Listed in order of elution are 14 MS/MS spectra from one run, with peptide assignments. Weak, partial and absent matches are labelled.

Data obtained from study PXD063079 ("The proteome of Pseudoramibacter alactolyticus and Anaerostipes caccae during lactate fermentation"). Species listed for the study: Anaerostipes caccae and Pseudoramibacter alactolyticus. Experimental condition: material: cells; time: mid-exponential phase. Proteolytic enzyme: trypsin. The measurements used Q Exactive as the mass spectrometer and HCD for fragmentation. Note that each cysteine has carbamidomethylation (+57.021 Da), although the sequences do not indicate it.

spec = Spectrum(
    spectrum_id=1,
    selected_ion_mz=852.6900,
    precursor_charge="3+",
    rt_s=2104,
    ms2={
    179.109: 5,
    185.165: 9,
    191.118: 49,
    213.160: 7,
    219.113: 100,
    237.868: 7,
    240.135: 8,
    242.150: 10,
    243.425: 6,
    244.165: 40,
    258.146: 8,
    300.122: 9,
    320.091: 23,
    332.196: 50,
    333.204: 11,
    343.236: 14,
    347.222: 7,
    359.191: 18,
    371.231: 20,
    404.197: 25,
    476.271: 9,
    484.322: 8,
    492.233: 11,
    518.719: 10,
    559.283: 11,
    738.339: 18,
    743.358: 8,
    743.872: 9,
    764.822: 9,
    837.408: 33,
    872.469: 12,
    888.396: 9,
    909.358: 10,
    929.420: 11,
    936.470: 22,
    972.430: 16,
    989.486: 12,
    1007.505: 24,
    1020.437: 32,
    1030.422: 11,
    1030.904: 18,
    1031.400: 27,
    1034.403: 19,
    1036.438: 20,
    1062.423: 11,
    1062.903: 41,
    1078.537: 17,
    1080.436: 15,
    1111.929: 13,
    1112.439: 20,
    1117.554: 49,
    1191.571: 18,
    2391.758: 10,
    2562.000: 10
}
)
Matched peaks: 191.118 a2+, 219.113 b2+, 244.165 y2+, 332.196 b3+, 404.197 y3+, 518.719 y8++, 972.430 y8-CH4SO+, 1111.929 y19++, 1112.439 y19++ 13C
Best candidate: AFIVGGECQGCMAHPCM(+15.99)EVCPK with an M+2 precursor (prob. 40%); else AFIVGGECQGCM(+15.99)AHPCMEVCPK with an M+2 precursor (prob. 10%); else AFIVGGECQ(+0.98)GCMAHPCM(+15.99)EVCPK with an M+1 precursor (prob. 5%)

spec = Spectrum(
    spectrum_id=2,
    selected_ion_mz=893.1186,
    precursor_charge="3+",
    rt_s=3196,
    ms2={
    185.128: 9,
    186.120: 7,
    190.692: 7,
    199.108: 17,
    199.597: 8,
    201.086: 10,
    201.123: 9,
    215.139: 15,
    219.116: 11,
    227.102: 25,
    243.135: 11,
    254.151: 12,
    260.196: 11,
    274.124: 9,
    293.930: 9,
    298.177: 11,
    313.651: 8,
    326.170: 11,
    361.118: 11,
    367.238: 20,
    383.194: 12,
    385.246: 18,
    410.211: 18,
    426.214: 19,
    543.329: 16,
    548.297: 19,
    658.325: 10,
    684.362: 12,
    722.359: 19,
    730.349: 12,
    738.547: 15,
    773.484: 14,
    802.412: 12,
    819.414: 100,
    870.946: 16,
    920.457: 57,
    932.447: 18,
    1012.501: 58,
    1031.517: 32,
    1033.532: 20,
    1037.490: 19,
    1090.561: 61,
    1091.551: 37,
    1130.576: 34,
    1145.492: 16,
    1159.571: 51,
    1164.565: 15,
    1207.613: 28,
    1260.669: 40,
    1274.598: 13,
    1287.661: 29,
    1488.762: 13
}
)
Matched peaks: 274.124 b2+, 326.170 int PEV, 361.118 int CAE, 383.194 int PEVG, 385.246 int LGIT, 410.211 y8++, 722.359 y7+, 819.414 y8+, 920.457 y9+, 1033.532 y10+, 1090.561 y11+, 1260.669 y13+, 1488.762 y15+
Best candidate: LCAENAVFGQPEVGLGITPGFGGTQR with an M+2 precursor (prob. 90%)
Molecular formula: C117H183N33O37S
Protein match: short-chain-enoyl-CoA hydratase (crt, B0M9N3)

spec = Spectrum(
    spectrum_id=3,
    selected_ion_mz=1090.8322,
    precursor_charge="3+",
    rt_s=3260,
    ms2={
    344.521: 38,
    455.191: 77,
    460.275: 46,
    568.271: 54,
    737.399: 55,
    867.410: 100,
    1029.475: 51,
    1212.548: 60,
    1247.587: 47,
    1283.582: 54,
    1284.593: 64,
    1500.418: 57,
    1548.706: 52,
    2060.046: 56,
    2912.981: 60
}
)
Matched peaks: 455.191 b4+, 460.275 y4+, 568.271 b5+, 867.410 y7+, 1212.548 y10+, 1283.582 y11+, 1284.593 y11+ 13C
Best candidate: TSHEIQKIEM(+15.99)WDNEDLADMVDYEALEK with an M+2 precursor (prob. 45%); else TSHEIQKIEMW(+15.99)DNEDLADMVDYEALEK with an M+2 precursor (prob. 10%)

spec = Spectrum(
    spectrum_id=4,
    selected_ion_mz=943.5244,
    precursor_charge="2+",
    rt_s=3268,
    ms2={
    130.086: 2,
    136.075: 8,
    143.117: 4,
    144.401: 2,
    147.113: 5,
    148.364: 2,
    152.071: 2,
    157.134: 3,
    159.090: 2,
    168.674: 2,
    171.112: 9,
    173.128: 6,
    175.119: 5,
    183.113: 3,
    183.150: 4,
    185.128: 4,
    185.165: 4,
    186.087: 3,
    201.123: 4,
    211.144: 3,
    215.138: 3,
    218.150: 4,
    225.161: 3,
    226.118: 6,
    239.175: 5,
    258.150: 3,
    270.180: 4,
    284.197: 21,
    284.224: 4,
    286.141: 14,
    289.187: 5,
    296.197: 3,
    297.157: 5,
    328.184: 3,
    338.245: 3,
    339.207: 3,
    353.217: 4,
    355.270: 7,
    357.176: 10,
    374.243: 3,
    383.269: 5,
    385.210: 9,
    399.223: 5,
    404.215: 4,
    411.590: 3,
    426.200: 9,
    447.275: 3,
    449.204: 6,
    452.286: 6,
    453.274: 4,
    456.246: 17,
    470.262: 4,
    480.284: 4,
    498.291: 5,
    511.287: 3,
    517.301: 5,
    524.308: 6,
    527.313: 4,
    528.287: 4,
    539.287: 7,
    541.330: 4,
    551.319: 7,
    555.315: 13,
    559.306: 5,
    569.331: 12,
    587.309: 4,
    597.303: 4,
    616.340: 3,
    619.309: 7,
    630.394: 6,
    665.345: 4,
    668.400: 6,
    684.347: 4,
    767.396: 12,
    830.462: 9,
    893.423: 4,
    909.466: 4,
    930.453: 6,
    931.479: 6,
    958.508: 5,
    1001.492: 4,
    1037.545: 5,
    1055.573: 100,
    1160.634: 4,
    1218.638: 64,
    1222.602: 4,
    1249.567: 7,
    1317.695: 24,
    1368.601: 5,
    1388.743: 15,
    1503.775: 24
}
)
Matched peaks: 130.086 y1-NH3+, 136.075 immonium Y, 143.117 a2+, 147.113 y1+, 171.112 b2+, 201.123 y2-NH3+, 218.150 y2+, 226.118 int PQ, 270.180 int GLV, 284.197 b3+, 286.141 int VN(+0.98)A, 289.187 y3+, 297.157 int PQA, 355.270 a4+, 383.269 b4+, 385.210 int GLVN(+0.98), 399.223 int LVN(+0.98)A, 404.215 y4+, 426.200 int PQAE, 449.204 int N(+0.98)AVY, 480.284 b5-H2O+, 498.291 b5+, 517.301 y5+, 528.287 y10++, 539.287 int PQAEL, 551.319 b6-H2O+, 569.331 b6+, 630.394 y6+, 668.400 b7+, 830.462 y8+, 958.508 y9+, 1037.545 y10-H2O+, 1055.573 y10+, 1218.638 y11+, 1317.695 y12+, 1388.743 y13+, 1503.775 y14+
Best candidate: IGLVN(+0.98)AVYPQAELLDAAK (prob. 99%)
Molecular formula: C86H140N20O27
Protein match: short-chain-enoyl-CoA hydratase (crt, B0M9N3)

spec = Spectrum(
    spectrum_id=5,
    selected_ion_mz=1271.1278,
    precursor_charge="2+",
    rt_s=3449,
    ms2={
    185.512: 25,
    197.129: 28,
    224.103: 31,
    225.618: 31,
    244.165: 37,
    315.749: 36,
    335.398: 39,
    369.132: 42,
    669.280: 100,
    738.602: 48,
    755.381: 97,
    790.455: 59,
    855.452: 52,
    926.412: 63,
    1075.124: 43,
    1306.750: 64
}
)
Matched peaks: nothing assigned
Best candidate: none found

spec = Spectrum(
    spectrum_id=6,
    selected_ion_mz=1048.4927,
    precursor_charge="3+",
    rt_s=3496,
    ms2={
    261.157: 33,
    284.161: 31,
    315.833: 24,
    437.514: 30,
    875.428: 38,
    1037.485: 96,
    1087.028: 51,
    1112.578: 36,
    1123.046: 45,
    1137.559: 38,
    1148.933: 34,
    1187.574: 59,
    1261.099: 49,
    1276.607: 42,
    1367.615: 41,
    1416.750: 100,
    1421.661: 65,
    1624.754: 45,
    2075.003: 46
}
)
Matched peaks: 261.157 y2+, 284.161 b3-H2O+, 875.428 y16-NH3++, 1037.485 y19++, 1087.028 y20++, 1367.615 y11+, 1624.754 y14+
Best candidate: TSLSSM(+15.99)FEAVGSYAAGSISKEELDEFENK with an M+1 precursor (prob. 60%)

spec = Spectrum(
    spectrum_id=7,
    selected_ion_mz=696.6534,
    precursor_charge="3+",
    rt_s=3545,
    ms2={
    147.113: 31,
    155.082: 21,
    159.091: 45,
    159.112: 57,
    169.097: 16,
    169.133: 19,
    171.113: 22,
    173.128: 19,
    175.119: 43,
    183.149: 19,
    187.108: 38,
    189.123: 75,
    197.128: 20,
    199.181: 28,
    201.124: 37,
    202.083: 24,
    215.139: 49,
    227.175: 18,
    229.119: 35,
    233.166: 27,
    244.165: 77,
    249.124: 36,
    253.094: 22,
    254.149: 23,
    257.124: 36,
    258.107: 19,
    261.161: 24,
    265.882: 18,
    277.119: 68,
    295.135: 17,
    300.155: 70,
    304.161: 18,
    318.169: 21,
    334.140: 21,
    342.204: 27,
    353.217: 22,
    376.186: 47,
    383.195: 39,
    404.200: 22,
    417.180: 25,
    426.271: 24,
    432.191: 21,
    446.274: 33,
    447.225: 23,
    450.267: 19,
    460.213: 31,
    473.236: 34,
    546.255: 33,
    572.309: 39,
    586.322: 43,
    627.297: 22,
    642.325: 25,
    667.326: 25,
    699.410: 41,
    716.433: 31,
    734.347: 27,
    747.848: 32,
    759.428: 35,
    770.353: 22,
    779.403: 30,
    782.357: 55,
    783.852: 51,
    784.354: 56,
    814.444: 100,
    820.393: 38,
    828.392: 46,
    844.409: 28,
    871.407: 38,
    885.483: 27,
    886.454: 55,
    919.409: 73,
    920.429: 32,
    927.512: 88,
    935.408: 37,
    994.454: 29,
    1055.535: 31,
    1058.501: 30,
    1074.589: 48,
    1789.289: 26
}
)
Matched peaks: 159.112 a2+, 169.097 b2-H2O+, 175.119 y1+, 187.108 b2+, 404.200 a5+, 432.191 b5+, 460.213 y7++, 667.326 y5+, 782.357 y6+, 784.354 b14++, 828.392 y13++, 919.409 y7+, 994.454 y17++
Best candidate: VSGGMFLDM(+15.99)TIHDFDMVR with an M+1 precursor (prob. 75%); else VSGGM(+15.99)FLDMTIHDFDMVR with an M+1 precursor (prob. 10%)
Protein match: Oxidoreductase, NAD-binding domain protein (ANACAC_02141, B0MFP2)

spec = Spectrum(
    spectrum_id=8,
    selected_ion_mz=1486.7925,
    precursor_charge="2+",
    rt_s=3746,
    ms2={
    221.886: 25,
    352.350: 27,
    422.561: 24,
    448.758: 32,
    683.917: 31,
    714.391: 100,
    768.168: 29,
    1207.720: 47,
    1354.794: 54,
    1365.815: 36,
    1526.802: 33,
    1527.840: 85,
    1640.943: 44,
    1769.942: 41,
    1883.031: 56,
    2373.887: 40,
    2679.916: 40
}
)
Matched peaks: 714.391 y6+, 1207.720 y11+, 1354.794 y12+, 1526.802 y14+
Best candidate: VATGLTADCTVLEIGDFPLVAIPGREQK with an M+2 precursor (prob. 60%)

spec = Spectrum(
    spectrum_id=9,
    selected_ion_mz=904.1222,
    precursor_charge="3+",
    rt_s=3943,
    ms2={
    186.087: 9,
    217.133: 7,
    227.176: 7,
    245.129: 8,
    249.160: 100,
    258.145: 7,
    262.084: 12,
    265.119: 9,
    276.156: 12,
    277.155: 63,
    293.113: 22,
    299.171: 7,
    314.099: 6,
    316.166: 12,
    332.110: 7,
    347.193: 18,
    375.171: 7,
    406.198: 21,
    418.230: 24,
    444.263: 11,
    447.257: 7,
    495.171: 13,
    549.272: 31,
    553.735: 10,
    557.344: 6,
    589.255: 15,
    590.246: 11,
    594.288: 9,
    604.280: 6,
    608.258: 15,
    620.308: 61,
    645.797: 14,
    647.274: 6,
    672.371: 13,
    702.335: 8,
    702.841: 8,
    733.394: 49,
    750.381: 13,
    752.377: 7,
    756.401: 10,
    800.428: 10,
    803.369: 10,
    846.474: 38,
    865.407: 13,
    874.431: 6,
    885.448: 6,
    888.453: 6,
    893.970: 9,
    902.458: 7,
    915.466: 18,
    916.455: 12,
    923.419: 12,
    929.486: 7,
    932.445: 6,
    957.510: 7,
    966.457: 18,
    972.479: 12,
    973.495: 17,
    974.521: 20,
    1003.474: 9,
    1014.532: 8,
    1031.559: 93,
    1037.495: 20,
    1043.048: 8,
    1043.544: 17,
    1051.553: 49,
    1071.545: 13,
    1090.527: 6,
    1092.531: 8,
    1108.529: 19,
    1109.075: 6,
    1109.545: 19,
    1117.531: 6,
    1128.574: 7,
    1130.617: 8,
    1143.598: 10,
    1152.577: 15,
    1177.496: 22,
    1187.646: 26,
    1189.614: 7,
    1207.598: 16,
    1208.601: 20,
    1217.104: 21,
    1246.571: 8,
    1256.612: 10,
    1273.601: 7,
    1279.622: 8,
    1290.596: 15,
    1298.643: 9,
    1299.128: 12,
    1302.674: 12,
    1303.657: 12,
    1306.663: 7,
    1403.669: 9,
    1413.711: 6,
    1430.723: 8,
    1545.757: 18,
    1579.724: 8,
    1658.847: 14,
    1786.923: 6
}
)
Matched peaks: 186.087 int GQ, 217.133 int PF-CO, 227.176 int LI, 245.129 int PF, 249.160 a2+, 258.145 y2-H2O+, 265.119 int YE-CO, 276.156 y2+, 277.155 b2+, 293.113 int YE, 299.171 int GQL, 314.099 int ESD-H2O, 316.166 int PFA, 332.110 int ESD, 347.193 y3+, 406.198 b3+, 418.230 y4+, 444.263 int PFAK, 495.171 int YESD, 549.272 y5+, 557.344 int PFAKL, 590.246 b5-H2O+, 608.258 b5+, 620.308 y6+, 672.371 int PFAKLD, 733.394 y7+, 846.474 y8+, 893.970 y17++, 923.419 b8+, 929.486 y18++, 932.445 b17++, 957.510 y9-NH3+, 1014.532 y10-NH3+, 1031.559 y10+, 1043.048 y20-NH3++, 1043.544 y20-NH3++ 13C, 1051.553 y20++, 1109.075 y21++, 1130.617 y11+, 1152.577 y22++, 1187.646 y12+, 1208.601 b23-H2O++, 1217.104 y23++, 1273.601 b24-NH3++, 1279.622 b11+, 1298.643 y24++, 1302.674 y13+, 1413.711 y14-NH3+, 1430.723 y14+, 1545.757 y15+, 1579.724 b14+, 1658.847 y16+, 1786.923 y17+
Best candidate: IYESDPFAKLDQDGVGQLIAMAAEK with an M+1 precursor (prob. 99%)
Molecular formula: C120H189N29O40S
Protein match: Pyruvate, phosphate dikinase (ppdK, B0MAG9)

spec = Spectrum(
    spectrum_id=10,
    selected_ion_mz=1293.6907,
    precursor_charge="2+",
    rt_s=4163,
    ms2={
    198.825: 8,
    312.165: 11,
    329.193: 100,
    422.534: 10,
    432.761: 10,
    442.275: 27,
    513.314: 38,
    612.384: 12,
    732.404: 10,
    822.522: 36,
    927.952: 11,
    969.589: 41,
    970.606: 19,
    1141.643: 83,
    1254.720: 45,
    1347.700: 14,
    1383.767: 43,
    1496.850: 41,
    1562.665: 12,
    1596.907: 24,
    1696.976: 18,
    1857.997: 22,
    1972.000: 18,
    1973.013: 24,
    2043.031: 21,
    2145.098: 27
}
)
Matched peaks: 312.165 y3-NH3+, 329.193 y3+, 513.314 y5+, 612.384 y6+, 822.522 y8+, 969.589 y9+, 1141.643 y11+, 1254.720 y12+, 1383.767 y13+, 1496.850 y14+, 1696.976 y16+
Best candidate: VATGLTADCTVLEIGDFPLVAIPGR with an M+1 precursor (prob. 99%)
Molecular formula: C115H189N29O36S
Protein match: Electron transfer flavoprotein FAD-binding domain protein (etfA, B0M9M9)

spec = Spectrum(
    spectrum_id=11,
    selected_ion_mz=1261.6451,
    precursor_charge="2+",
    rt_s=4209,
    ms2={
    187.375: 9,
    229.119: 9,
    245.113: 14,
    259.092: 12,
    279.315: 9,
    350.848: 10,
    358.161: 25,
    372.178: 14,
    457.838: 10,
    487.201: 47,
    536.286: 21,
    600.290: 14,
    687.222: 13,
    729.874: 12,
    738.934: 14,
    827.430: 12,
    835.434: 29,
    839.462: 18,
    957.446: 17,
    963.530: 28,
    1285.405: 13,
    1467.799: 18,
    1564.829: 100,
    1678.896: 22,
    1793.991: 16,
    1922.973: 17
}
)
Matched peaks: 229.119 b2+, 259.092 int EE, 358.161 b3+, 372.178 int LEE, 487.201 b4+, 536.286 y4+, 600.290 b5+, 835.434 y7+, 839.462 y14++, 957.446 b8+, 963.530 y8+, 1467.799 y12+, 1564.829 y13+
Best candidate: DLEEIEDLPYELVKGELPTYR with an M+1 precursor (prob. 99%)
Molecular formula: C114H177N25O39
Protein match: 4Fe-4S binding domain protein (ANACAC_03651, B0MJ46)

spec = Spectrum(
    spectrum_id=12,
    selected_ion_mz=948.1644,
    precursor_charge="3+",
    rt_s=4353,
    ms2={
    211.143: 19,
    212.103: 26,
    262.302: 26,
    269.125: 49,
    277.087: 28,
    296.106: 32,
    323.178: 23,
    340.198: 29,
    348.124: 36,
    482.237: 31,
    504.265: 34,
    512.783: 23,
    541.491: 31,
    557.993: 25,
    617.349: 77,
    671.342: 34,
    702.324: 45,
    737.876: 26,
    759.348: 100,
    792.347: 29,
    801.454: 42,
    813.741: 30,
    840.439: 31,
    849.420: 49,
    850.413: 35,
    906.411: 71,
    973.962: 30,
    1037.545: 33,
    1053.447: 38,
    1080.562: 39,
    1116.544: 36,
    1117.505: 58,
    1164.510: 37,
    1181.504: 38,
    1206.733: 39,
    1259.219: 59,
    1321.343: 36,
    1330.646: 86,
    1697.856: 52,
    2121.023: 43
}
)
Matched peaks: 269.125 int PNG, 504.265 y4+, 617.349 y5+, 671.342 b6-NH3+, 801.454 b7+, 849.420 y15++, 1080.562 y9+, 1330.646 y11+, 1697.856 y15+
Best candidate: LALFENIFPVPNGVSYNSYVLLDEK with an M+1 precursor (prob. 90%)
Molecular formula: C134H201N29O39
Protein match: Metallo-beta-lactamase domain protein (ANACAC_01512, B0MD69)

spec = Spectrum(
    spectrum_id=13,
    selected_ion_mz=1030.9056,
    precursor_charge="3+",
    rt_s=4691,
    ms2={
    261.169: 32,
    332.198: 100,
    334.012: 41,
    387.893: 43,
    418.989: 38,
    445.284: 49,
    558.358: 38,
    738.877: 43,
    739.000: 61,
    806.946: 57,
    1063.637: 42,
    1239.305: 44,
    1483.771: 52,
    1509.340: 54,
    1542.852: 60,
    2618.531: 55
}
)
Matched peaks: 332.198 b3+, 445.284 b4+, 806.946 b15++, 1509.340 y27++
Best candidate: ALFIINPSSGKQNIEATLQEIM(+15.99)STLILK with an M+2 precursor (prob. 50%)

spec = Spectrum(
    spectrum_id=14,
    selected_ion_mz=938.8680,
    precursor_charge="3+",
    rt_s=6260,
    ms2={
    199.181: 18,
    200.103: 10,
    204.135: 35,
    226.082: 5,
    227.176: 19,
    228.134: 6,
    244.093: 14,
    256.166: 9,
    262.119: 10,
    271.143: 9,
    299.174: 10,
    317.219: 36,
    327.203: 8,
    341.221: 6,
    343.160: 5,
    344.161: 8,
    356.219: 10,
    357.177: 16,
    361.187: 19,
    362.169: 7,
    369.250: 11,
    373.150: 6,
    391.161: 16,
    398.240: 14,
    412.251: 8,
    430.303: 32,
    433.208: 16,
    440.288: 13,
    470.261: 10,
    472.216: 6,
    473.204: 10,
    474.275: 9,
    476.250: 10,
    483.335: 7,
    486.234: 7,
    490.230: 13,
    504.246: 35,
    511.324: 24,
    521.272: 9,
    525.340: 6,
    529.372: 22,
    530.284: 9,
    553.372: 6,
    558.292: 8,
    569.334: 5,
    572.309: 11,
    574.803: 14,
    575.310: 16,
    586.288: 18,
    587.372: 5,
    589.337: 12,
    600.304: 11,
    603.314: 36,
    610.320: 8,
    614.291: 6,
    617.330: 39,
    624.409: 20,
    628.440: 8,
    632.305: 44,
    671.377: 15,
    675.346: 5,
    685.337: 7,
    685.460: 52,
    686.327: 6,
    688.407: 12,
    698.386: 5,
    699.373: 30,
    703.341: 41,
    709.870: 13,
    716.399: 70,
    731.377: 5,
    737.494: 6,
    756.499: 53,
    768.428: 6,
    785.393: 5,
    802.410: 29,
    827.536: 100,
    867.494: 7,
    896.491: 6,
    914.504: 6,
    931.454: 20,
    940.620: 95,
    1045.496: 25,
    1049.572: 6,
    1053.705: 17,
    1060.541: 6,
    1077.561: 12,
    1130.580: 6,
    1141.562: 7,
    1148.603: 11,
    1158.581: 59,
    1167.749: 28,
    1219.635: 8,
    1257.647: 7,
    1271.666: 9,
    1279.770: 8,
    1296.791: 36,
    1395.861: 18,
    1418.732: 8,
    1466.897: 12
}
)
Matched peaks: 199.181 a2+, 200.103 int AQ, 204.135 y2+, 226.082 int EN-H2O, 227.176 b2+, 228.134 int NL, 244.093 int EN, 256.166 int IAA, 262.119 int NF, 271.143 int AAQ, 299.174 int QAV, 317.219 y3+, 327.203 int AGVV, 341.221 int NLI, 343.160 int VEN, 344.161 int PTY-H2O, 356.219 b3+, 357.177 int LEN, 361.187 int NFV, 362.169 int PTY, 369.250 int LIAA, 373.150 int ENF-H2O, 391.161 int ENF, 430.303 y4+, 433.208 int PTYA, 470.261 b4+, 490.230 int ENFV, 504.246 int LENF, 529.372 y5+, 589.337 a5+, 600.304 b5-NH3+, 617.330 b5+, 628.440 y6+, 632.305 int PTYAAQ, 685.460 y7+, 688.407 a6+, 698.386 b6-H2O+, 699.373 b6-NH3+, 716.399 b6+, 756.499 y8+, 827.536 y9+, 896.491 b8-H2O+, 914.504 b8+, 940.620 y10+, 1049.572 a9+, 1053.705 y11+, 1060.541 b9-NH3+, 1077.561 b9+, 1130.580 b10-H2O+, 1148.603 b10+, 1167.749 y12+, 1219.635 b11+, 1279.770 y13-NH3+, 1296.791 y13+, 1395.861 y14+, 1418.732 b13+, 1466.897 y15+
Best candidate: ILENFVPTYAAQAVENLIAAGVVIIGK with an M+1 precursor (prob. 99%)
Molecular formula: C131H213N31O37
Protein match: Glutamyl-tRNA(Gln) amidotransferase subunit A (gatA, B0MG89)